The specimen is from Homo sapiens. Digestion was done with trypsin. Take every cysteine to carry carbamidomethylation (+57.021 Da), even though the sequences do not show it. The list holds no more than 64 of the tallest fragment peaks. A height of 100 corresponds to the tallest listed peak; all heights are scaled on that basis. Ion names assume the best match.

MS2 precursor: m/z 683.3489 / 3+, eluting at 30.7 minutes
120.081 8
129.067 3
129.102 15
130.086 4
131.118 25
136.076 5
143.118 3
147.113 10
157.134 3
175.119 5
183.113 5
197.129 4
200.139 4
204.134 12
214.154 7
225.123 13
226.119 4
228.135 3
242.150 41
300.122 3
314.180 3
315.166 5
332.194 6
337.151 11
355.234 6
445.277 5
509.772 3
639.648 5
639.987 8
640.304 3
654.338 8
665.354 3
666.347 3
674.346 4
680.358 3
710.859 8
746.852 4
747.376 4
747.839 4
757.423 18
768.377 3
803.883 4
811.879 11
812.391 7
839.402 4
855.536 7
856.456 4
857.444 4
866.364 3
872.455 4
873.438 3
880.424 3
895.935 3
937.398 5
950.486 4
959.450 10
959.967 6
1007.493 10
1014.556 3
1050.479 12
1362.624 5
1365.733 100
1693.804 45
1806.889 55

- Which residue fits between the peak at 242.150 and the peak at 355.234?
  Spacing 113.084 -> leucine or isoleucine (L/I), residue mass 113.084.

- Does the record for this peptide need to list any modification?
  Reportable modification: yes; methylation on K10.

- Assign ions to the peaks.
  147.113 is y1, 204.134 is y2, 332.194 is y3, 445.277 is y4, 757.423 is y7, 872.455 is y8, 1014.556 is y9, 710.859 is y12(2+), 768.377 is y13(2+), 1693.804 is y15, 1806.889 is y16, 242.150 is b2, 355.234 is b3, 129.102 is y1-H2O, 130.086 is y1-NH3, 314.180 is y3-H2O, 315.166 is y3-NH3, 225.123 is b2-NH3, 214.154 is a2, 200.139 is int NL-CO, 228.135 is int NL, 136.076 is Imm-Y

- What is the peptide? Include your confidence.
  LQIASDENYK[+14.0157]DPTNLQGK
Confidence: probable

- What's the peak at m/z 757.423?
  For m/z 757.423, the assignment is y7: the last 7 residues (PTNLQGK), charge 1+.

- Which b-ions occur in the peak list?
  b2 and b3.